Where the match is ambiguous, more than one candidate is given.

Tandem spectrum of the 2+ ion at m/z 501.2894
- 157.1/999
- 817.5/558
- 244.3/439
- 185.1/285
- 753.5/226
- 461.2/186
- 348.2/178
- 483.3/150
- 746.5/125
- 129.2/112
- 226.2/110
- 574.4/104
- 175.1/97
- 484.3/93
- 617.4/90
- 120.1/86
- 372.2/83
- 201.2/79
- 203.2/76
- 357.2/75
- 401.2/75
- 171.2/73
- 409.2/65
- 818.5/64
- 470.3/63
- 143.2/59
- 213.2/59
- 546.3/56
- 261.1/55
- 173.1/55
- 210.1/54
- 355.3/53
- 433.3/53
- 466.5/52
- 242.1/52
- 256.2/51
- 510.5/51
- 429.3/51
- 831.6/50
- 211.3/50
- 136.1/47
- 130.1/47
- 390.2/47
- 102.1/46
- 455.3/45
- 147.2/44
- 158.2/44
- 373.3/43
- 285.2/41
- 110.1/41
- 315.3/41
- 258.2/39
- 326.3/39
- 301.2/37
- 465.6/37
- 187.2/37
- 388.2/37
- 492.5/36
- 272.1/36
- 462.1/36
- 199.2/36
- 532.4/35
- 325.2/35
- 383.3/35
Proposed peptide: AIAEM(ox)ILPK
P(correct): 0.99
Other contenders: none in contention
Mods: oxidation on M5
Error: +1.5 ppm
Explained intensity: 48%
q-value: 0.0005
Observed mass: 1000.564 Da
Order not shown by the fragments: A1-I2
Ions assigned:
  129.2 y1-H2O
  147.2 y1
  157.1 a2
  185.1 b2
  226.2 y2-H2O
  244.3 y2
  256.2 b3
  470.3 y4
  532.4 b5
  617.4 y5
  746.5 y6
  817.5 y7
  818.5 y7 13C

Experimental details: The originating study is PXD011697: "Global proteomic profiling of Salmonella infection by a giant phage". This one is from Salmonella phage SPN3US. Digest: trypsin. Mass spectrometer: Orbitrap Fusion Lumos. MS2 resolution: low (0.5 m/z tolerance).